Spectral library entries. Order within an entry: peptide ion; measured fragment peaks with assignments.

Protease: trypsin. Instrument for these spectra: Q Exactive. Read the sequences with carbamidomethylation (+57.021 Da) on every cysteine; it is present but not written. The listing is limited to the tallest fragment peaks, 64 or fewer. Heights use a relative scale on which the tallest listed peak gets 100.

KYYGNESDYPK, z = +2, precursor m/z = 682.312
peak 94.241 / 2
peak 97.493 / 2
peak 100.154 / 2
peak 101.108 / 4 "a1"
peak 101.388 / 2
peak 102.841 / 2
peak 126.110 / 2
peak 129.102 / 100 "y1-H2O"
peak 130.087 / 5 "y1-NH3"
peak 136.076 / 31 "imm Y"
peak 143.677 / 2
peak 147.113 / 12 "y1"
peak 150.989 / 2
peak 175.120 / 4
peak 183.149 / 2
peak 198.658 / 20
peak 224.266 / 2
peak 226.156 / 13 "y2-H2O"
peak 244.166 / 61 "y2"
peak 247.145 / 15
peak 266.962 / 2
peak 272.957 / 2
peak 274.155 / 3 "b2-H2O"
peak 275.139 / 4 "b2-NH3"
peak 292.166 / 4 "b2"
peak 341.219 / 55
peak 397.294 / 3
peak 397.458 / 2
peak 397.506 / 3
peak 397.585 / 3
peak 397.641 / 3
peak 407.229 / 20 "y3"
peak 414.035 / 2
peak 425.215 / 6
peak 432.454 / 2
peak 569.330 / 5
peak 583.989 / 3
peak 609.289 / 8 "y5"
peak 633.672 / 3
peak 645.885 / 3
peak 649.214 / 4
peak 665.288 / 3
peak 670.721 / 4
peak 829.302 / 6
peak 909.397 / 21 "y8"
peak 957.393 / 26 "b8"
peak 1072.459 / 51 "y9"
peak 1120.466 / 5 "b9"
peak 1139.299 / 4
peak 1235.526 / 27 "y10"
Conf.: 99%

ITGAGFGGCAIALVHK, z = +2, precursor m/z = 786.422
peak 110.071 / 26 "imm H"
peak 120.081 / 24 "imm F"
peak 129.102 / 15 "y1-H2O"
peak 136.062 / 5
peak 136.076 / 11
peak 147.113 / 9 "y1"
peak 159.077 / 8
peak 175.119 / 12
peak 187.145 / 19 "a2"
peak 215.139 / 10 "b2"
peak 237.135 / 8
peak 240.099 / 17
peak 254.150 / 29 "b3-H2O"
peak 258.109 / 25
peak 262.151 / 24
peak 266.162 / 19 "y2-H2O"
peak 272.161 / 17 "b3"
peak 284.172 / 32 "y2"
peak 287.136 / 7 "TGAG internal"
peak 305.162 / 6
peak 311.172 / 13
peak 313.152 / 6
peak 315.204 / 8
peak 339.166 / 33
peak 357.178 / 19
peak 383.242 / 17 "y3"
peak 392.352 / 7
peak 392.399 / 15
peak 397.201 / 5
peak 397.232 / 6
peak 406.211 / 6
peak 452.251 / 8
peak 470.263 / 6
peak 496.327 / 7 "y4"
peak 567.362 / 31 "y5"
peak 615.324 / 5 "y12++"
peak 680.446 / 9 "y6"
peak 713.432 / 7
peak 751.486 / 8 "y7"
peak 763.334 / 7
peak 778.713 / 5
peak 814.418 / 28
peak 819.403 / 6
peak 820.353 / 53
peak 879.449 / 6
peak 893.408 / 6
peak 927.505 / 23
peak 933.437 / 24
peak 968.534 / 32 "y9"
peak 972.449 / 5
peak 990.460 / 100
peak 998.536 / 32
peak 1025.555 / 90 "y10"
peak 1103.543 / 59
peak 1112.622 / 8
peak 1172.625 / 8 "y11"
peak 1216.624 / 30
peak 1229.647 / 49 "y12"
peak 1315.687 / 12
peak 1344.675 / 31
peak 1357.698 / 13 "y14"
peak 1508.680 / 7
peak 1569.556 / 44
peak 1570.836 / 86
Conf.: 99%

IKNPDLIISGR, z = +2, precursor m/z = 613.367
peak 86.097 / 9 "imm L/I"
peak 129.102 / 55
peak 147.113 / 1
peak 175.119 / 3 "y1"
peak 197.165 / 2
peak 198.124 / 1
peak 208.108 / 3
peak 212.103 / 1 "NP internal"
peak 213.087 / 2 "PD internal"
peak 223.192 / 1
peak 226.118 / 4
peak 232.141 / 1 "y2"
peak 241.202 / 3
peak 242.186 / 11 "b2"
peak 243.145 / 1 "KN internal"
peak 254.113 / 2
peak 271.140 / 9
peak 302.145 / 1 "y3-NH3"
peak 319.173 / 3 "y3"
peak 326.171 / 4 "PDL internal"
peak 338.221 / 2 "b3-H2O"
peak 339.202 / 2 "b3-NH3"
peak 356.229 / 15 "b3"
peak 411.261 / 1
peak 423.187 / 1
peak 432.257 / 10 "y4"
peak 439.254 / 3 "PDLI internal"
peak 440.214 / 3 "NPDL internal"
peak 536.273 / 1
peak 545.341 / 9 "y5"
peak 552.339 / 1 "PDLII internal"
peak 553.297 / 2
peak 658.425 / 29 "y6"
peak 756.425 / 1 "y7-NH3"
peak 773.451 / 9 "y7"
peak 852.494 / 1 "y8-H2O"
peak 853.484 / 2 "y8-NH3"
peak 870.504 / 100 "y8"
peak 950.493 / 4
peak 966.536 / 2 "y9-H2O"
peak 967.523 / 9 "y9-NH3"
peak 984.547 / 62 "y9"
peak 1112.639 / 8 "y10"
peak 1123.614 / 8
Conf.: 99%

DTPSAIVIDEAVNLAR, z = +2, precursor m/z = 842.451
peak 120.080 / 4
peak 129.103 / 5
peak 130.086 / 1
peak 136.076 / 3
peak 147.113 / 2
peak 157.098 / 2 "PS-CO internal"
peak 157.134 / 2 "AI-CO internal"
peak 167.082 / 6 "PS-H2O internal"
peak 175.119 / 6 "y1"
peak 185.092 / 5 "PS internal"
peak 185.129 / 2 "AI internal"
peak 187.145 / 4
peak 189.087 / 3 "a2"
peak 215.139 / 3
peak 217.082 / 2 "b2"
peak 229.101 / 2
peak 229.119 / 2 "ID internal"
peak 238.119 / 17 "PSA-H2O internal"
peak 244.167 / 2
peak 246.157 / 3 "y2"
peak 256.129 / 17 "PSA internal"
peak 272.161 / 2 "SAI internal"
peak 274.122 / 2
peak 296.125 / 3 "b3-H2O"
peak 341.218 / 13
peak 351.204 / 2
peak 359.240 / 2 "y3"
peak 369.213 / 15 "PSAI internal"
peak 383.156 / 2 "b4-H2O"
peak 436.183 / 4
peak 438.236 / 3
peak 440.288 / 1
peak 450.272 / 2
peak 454.193 / 12 "b5-H2O"
peak 468.282 / 6 "PSAIV internal"
peak 472.203 / 3 "b5"
peak 473.284 / 5 "y4"
peak 528.268 / 2
peak 539.282 / 2
peak 555.315 / 2
peak 567.278 / 7 "b6-H2O"
peak 572.352 / 5 "y5"
peak 585.291 / 3 "b6"
peak 636.319 / 1
peak 643.389 / 14 "y6"
peak 666.346 / 2 "b7-H2O"
peak 684.361 / 2 "b7"
peak 734.372 / 1
peak 754.419 / 2 "y7-H2O"
peak 772.431 / 28 "y7"
peak 847.455 / 1
peak 870.443 / 2
peak 887.458 / 43 "y8"
peak 989.515 / 2
peak 999.457 / 1
peak 1000.543 / 73 "y9"
peak 1099.611 / 100 "y10"
peak 1212.696 / 42 "y11"
peak 1283.737 / 13 "y12"
peak 1312.602 / 1
peak 1370.762 / 12 "y13"
peak 1467.807 / 7 "y14"
peak 1573.354 / 2
peak 1961.958 / 6
Conf.: 99%

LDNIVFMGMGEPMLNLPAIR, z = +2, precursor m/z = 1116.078
peak 340.187 / 17
peak 343.162 / 11 "b3"
peak 355.199 / 22
peak 386.408 / 10
peak 386.441 / 16
peak 386.479 / 6
peak 386.528 / 6
peak 397.191 / 6
peak 439.254 / 12
peak 442.233 / 6 "DNIV internal"
peak 451.232 / 7
peak 452.216 / 6
peak 456.294 / 16 "y4"
peak 469.240 / 33
peak 492.182 / 6
peak 497.235 / 5
peak 563.301 / 8
peak 568.272 / 9
peak 585.299 / 25
peak 672.335 / 6
peak 782.317 / 24
peak 783.825 / 5
peak 798.411 / 5
peak 837.427 / 7
peak 847.409 / 6
peak 854.436 / 6
peak 865.426 / 8
peak 866.424 / 19
peak 872.447 / 10
peak 919.368 / 8
peak 925.479 / 13
peak 943.492 / 6
peak 983.361 / 25
peak 984.936 / 8
peak 1008.435 / 8
peak 1012.504 / 18
peak 1017.930 / 11
peak 1024.597 / 47 "y9"
peak 1125.595 / 7
peak 1126.585 / 10
peak 1143.607 / 8
peak 1153.641 / 7 "y10"
peak 1161.551 / 7
peak 1167.441 / 87
peak 1210.662 / 58 "y11"
peak 1274.638 / 8
peak 1298.486 / 17
peak 1339.741 / 100
peak 1341.696 / 23 "y12"
peak 1398.728 / 61 "y13"
peak 1452.817 / 8
peak 1499.618 / 54
peak 1514.736 / 7
peak 1529.767 / 26 "y14"
peak 1545.620 / 35
peak 1545.889 / 37
peak 1546.259 / 9
peak 1563.624 / 55
peak 1565.636 / 5
peak 1676.833 / 71 "y15"
peak 1775.904 / 16 "y16"
peak 1891.051 / 48
peak 2031.862 / 97
peak 2032.837 / 13
Conf.: 99%